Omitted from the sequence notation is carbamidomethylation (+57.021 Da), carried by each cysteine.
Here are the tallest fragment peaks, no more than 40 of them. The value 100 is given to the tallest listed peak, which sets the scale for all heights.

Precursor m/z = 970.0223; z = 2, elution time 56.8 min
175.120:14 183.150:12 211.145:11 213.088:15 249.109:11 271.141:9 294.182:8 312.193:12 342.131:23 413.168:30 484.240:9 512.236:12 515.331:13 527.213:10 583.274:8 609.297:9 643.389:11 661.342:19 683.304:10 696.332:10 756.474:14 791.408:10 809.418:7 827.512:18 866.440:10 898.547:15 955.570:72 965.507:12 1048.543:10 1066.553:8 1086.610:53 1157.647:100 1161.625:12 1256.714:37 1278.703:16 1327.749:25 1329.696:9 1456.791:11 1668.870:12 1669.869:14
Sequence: ASDVVHSIGVTIVPITTTE
Certainty: 90%
Mods: none
Monoisotopic mass: 1938.0310 Da
Mass error: -0.5 ppm
Cleavages seen: 8 of 18
Observed mass: 1938.030 Da
Cleavage: one end was not made by the enzyme
Fragment annotation: y(2) = 249.109 | b(6) = 609.297 | y(6) = 661.342 | b(7) = 696.332 | b(8)-H2O = 791.408 | b(8) = 809.418 | b(9) = 866.440 | b(10) = 965.507 | b(11)-H2O = 1048.543 | b(11) = 1066.553 | b(12)-H2O = 1161.625 | b(13) = 1278.703

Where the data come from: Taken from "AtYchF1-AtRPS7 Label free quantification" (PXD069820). The sample is from Arabidopsis thaliana. Sample details: material: whole seedlings; time: 11 days old. enzyme=trypsin. Acquisition: HCD on Orbitrap Fusion Lumos.